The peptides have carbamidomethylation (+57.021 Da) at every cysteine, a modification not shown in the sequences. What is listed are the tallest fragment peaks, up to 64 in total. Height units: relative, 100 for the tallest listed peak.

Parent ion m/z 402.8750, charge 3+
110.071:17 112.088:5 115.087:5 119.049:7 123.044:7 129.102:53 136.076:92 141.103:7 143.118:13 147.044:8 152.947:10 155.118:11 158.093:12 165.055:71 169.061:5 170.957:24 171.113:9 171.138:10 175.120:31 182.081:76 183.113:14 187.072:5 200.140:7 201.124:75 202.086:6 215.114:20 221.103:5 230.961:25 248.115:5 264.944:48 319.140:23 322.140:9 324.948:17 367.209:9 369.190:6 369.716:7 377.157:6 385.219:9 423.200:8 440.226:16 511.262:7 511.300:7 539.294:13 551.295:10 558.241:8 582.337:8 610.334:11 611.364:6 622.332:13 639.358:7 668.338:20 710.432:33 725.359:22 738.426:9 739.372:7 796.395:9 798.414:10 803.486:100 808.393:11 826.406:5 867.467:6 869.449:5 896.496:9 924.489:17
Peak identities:
- 136.076: imm. Y
- 182.081: y1
- 710.432: a7
- 668.338: PRDAVE internal
- 924.489: b9
- 440.226: APRD internal
- 183.113: b2-NH3
- 539.294: PRDAV internal
- 622.332: b6-NH3
- 551.295: b5-NH3
- 896.496: a9
- 322.140: y3-H2O
- 738.426: b7
- 200.140: b2
- 369.716: b7 2+
- 639.358: b6
- 369.190: PRD internal
- 867.467: b8
- 611.364: a6
- 112.088: imm. R-NH3
Suggested sequence: KAPRDAVEGTY 0.99
Modified residues: none | Chemical formula: C52H83N15O18 | Theoretical neutral mass: 1205.6041 Da | From protein: Small ribosomal subunit protein uS17 (rps-11, Q20206) | Location: 42-52 | Measured neutral mass: 1205.603 Da | Residues the ladder does not order: K1-A2, P3-A6

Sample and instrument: Sample species: Caenorhabditis elegans. Sample details: strain: syp-4::ha(ie29); gfp::cosa-1(meIs8); genotype: HA-tagged SYP-4, GFP-tagged COSA-1; material: meiotic nuclei from germline; time: young adult (48 hours after L1); medium: peptone-enriched nematode growth medium with E. coli OP50; treatment: bait: anti-HA antibody (SYP-4::HA); extract: anti-HA immunoprecipitation, in-gel digestion. Protein cleavage by chymotrypsin.